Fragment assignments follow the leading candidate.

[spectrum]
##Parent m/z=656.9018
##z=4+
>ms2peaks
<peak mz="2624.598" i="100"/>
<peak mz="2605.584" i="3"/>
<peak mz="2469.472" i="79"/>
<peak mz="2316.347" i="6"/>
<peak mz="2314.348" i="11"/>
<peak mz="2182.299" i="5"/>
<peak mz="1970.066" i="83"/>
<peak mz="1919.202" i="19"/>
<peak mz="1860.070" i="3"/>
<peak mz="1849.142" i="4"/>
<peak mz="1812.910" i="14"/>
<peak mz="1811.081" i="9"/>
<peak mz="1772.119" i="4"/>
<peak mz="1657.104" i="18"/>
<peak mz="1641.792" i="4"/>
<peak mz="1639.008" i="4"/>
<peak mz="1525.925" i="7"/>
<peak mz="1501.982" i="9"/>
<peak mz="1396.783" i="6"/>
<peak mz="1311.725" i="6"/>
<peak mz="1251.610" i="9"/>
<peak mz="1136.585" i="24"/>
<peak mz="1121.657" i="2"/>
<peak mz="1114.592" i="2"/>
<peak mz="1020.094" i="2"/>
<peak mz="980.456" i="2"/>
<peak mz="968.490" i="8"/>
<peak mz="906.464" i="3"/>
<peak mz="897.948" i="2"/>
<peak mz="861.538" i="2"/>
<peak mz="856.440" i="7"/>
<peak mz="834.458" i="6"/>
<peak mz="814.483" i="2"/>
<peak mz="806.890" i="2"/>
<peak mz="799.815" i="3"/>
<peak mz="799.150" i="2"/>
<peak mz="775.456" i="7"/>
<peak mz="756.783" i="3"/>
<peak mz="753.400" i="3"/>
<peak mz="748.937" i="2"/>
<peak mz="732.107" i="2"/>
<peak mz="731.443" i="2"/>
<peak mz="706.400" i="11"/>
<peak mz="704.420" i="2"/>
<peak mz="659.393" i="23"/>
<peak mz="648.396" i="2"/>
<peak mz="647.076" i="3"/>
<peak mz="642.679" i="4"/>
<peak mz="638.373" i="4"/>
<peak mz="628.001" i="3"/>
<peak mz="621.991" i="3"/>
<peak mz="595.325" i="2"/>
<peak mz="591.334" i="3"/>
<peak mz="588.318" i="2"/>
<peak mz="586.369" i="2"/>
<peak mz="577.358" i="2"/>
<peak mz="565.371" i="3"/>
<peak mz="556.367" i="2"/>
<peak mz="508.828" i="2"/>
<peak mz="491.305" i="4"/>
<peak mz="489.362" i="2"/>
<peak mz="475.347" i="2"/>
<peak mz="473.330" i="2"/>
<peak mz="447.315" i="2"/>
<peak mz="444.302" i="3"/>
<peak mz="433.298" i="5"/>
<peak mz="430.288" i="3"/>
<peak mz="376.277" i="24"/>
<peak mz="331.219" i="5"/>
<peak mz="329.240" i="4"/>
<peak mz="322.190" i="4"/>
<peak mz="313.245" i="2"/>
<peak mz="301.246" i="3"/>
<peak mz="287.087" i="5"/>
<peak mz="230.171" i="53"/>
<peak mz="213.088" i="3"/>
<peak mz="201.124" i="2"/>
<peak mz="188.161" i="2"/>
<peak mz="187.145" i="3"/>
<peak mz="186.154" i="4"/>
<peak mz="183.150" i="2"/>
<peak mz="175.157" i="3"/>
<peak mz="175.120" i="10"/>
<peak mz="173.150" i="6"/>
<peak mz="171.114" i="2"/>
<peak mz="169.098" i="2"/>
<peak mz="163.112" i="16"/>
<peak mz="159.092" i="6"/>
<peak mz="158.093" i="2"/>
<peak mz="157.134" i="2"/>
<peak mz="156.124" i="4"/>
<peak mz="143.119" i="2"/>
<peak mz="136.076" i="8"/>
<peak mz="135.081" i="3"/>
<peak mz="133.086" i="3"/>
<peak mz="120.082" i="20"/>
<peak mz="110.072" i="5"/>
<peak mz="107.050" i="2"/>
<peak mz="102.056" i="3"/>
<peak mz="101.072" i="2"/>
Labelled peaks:
ion	m/z
y1	376.277
y2	433.298
y4	659.393
y5(2+)	508.828
y6(2+)	565.371
y9	1657.104
y10	1772.119
y11	1919.202
b1	331.219
b2	444.302
b4	706.400
b6	968.490
b8	1396.783
b13(3+)	731.443
y6-H2O(2+)	556.367
parent	2624.598
immonium E	102.056
immonium F	120.082
intact tag	230.171
Rank 1: [TMT6plex]-TLFDFDK[TMT6plex]AVLK[TMT6plex]PEGK[TMT6plex]
Match confidence: 0.99
Runners-up: none
Modified residues: a TMT 6/10/11-plex tag on the N-terminus, a TMT 6/10/11-plex tag on K7, a TMT 6/10/11-plex tag on K11 and a TMT 6/10/11-plex tag on K15; Molecular formula: C112[13C]16H206N22[15N]4O31; Explained intensity: 39%; Backbone bonds with an ion: 11 of 14; From protein: OmpA family protein (H16_A0788, Q0KDI6); Location: 100-114; Stretches of unproven order: F3-D4, K7-A8, P12-E13

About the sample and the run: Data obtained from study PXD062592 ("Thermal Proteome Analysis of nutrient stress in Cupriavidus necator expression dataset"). organism=Cupriavidus necator H16. The sample: strain: H16; material: cells. Cleavage enzyme: trypsin. Acquired on Q Exactive. Charge deconvolution was applied to those fragments whose charge was readable.